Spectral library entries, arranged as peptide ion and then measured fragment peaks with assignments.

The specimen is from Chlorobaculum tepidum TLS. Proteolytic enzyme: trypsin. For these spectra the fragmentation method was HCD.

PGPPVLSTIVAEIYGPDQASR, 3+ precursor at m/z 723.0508
183.112:3 internal LS-18
185.092:3 internal PD-28
185.165:4
187.144:4 internal TI-28
197.128:7 internal PV
201.087:10 internal AE
201.123:6 internal LS
202.081:3
202.575:3
211.144:3
213.087:5 internal PD
215.138:4 internal TI
221.092:3 internal YG
229.118:4
243.133:3 internal EI
245.128:5
249.160:3
252.134:4 b3
261.125:3
262.151:3 y2
270.108:3 internal GPD
281.174:3
284.124:8
284.160:3
294.181:5 internal PPV
300.155:8 internal VAE
312.155:3
333.188:4 y3
337.166:11 y6^2
341.146:5 internal PDQ
355.197:5
365.679:5 y7^2
366.209:12
383.192:8
398.168:3 internal GPDQ
407.266:3 internal PPVL
408.190:4
420.260:3 a5
422.750:14
431.756:8
441.198:4
444.218:3 y4-17
447.210:5 y8^2
448.255:24 b5
454.266:6
461.246:31 y4
468.279:4
472.278:3
481.289:10
482.260:5
496.277:4
500.252:3
516.807:3
519.288:5
533.345:4 a6
561.339:31 b6
576.272:7 y5
610.316:5
612.372:3
624.333:3
630.360:5 b7-18
648.371:7 b7
656.298:4 y6-17
666.356:9
673.326:43 y6
691.307:3
713.318:6 y7-17
713.398:8
730.348:100 y7
731.410:15 b8-18
749.418:12 b8
753.566:3
765.422:3
807.498:4
834.508:4 a9
838.373:6
844.493:13 b9-18
862.503:20 b9
875.398:3 y8-18
876.390:5 y8-17
880.452:4
893.411:95 y8
961.478:4
961.571:20 b10
1002.930:4
1003.073:3
1006.494:20 y9
1008.587:3
1009.495:6
1032.606:13 b11
1135.540:12 y10
1143.646:5 b12-18
1161.650:34 b12
1165.245:3
1205.618:5
1206.583:16 y11
1274.738:5 b13
1305.641:5 y12
1494.373:3
1643.074:3
Estimated confidence: 0.99

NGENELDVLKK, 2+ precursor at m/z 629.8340
183.113:13
185.165:6
186.087:5
187.071:9
197.128:17
199.071:5
199.180:9
200.139:5
201.123:8
211.107:6
213.160:4
215.139:15
216.097:10
219.149:7
225.123:6
226.082:10
226.118:5
227.175:6
228.134:19
229.118:5
232.141:4
234.144:7
238.082:4
240.135:6
242.077:9
242.149:7
242.186:15
243.134:5
244.092:21
247.144:5
256.093:7
258.145:6
266.077:6
275.208:22 y2
280.818:4
284.088:11 b3-17
298.212:10
301.114:28 b3
312.156:4
315.513:4
328.187:11 internal LDV
340.151:6
353.182:15
355.125:6
357.177:21 internal NEL
371.195:5
388.292:17 y3
389.239:5
401.178:24
404.252:5
413.880:5
425.238:6
429.229:4
440.143:6
466.261:4
471.294:5
472.204:13 internal NELD
479.782:4 y8^2
487.361:23 y4
502.226:16
527.174:5 b5-17
530.221:100
535.297:5 y9-18^2
543.275:5
571.271:6
572.813:11 y10^2
574.319:14
577.804:9
582.337:18
598.310:5
601.294:41
602.387:18 y5
603.799:5
612.320:15
621.326:7 prec-17^2
643.285:4
646.335:20
681.325:5
711.380:7
715.471:37 y6
789.393:31
824.461:6
826.496:4 y7-18
844.512:22 y7
847.418:5
888.459:8
902.476:16
918.463:5
940.547:5 y8-18
941.529:7 y8-17
958.557:51 y8
1010.498:4
1031.514:16
1033.491:10
1041.500:5
1069.596:5 y9-18
1087.597:17 y9
1144.627:9 y10
1145.566:12
1154.602:10
Estimated confidence: 0.99

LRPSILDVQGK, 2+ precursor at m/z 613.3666
181.097:2
183.149:3
185.092:2 internal PS
185.165:3
186.087:4 internal QG
186.123:7 y2-18
187.108:4 y2-17
197.128:3
199.180:2 internal IL-28
200.527:2
201.124:3 internal SI
204.134:36 y2
211.144:4
213.160:3
215.138:3
217.133:4
223.854:2
227.103:3
227.177:2 internal IL
228.134:3 internal VQ
229.118:2 internal LD
233.091:3
235.108:2
242.149:2
245.128:6
253.166:27 b2-17
270.145:6
270.192:15 b2
278.114:3
288.885:2
298.177:4 internal PSI
314.182:7 y3-18
315.166:18 y3-17
332.193:11 y3
332.426:2
350.321:2
369.876:2
371.239:2
398.240:5 b7^2
431.261:14 y4
526.287:6 internal PSILD
539.367:3 a5
546.287:5 y5
559.601:2
562.279:2
567.362:9 b5
604.854:9 prec-17^2
659.374:2 y6
680.446:8 b6
699.381:3
713.323:4
723.488:3
745.346:3
766.274:3
777.320:4
795.472:100 b7
884.503:4
894.541:30 b8
911.566:5
915.440:2
930.496:2
939.510:3 y9-17
946.395:4
956.541:16 y9
994.604:12 a9
1000.280:2
1001.897:3
1022.600:27 b9
1051.627:3 a10
1079.620:12 b10
1097.632:6
Estimated confidence: 0.99